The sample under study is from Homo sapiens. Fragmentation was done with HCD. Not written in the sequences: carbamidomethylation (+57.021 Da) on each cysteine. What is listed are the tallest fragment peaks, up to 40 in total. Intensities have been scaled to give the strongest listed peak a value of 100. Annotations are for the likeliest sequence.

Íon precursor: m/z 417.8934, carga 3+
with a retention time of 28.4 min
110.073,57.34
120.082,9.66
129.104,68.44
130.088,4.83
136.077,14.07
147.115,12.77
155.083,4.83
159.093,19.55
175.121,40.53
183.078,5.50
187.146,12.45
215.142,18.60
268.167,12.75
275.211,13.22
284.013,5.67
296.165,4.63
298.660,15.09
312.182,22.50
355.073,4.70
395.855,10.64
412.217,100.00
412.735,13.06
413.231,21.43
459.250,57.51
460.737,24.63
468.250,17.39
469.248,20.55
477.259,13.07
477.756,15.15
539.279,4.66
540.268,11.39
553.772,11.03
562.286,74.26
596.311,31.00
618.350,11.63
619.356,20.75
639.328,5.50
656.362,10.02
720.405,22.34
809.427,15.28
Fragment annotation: 175.12 -> y1 +R; 312.18 -> y2 +H; 459.25 -> y3 +F; 596.31 -> y4 +H; 298.66 -> y4++; 110.07 -> imm H; 120.08 -> imm F; 159.09 -> imm W
ID: KWQIVHFHR as its M+1 isotope
Probability: 0.55
Not ruled out: KWQ(+0.98)IVHFHR [0.30]
Observed mass: 1250.658 Da (M+1 peak)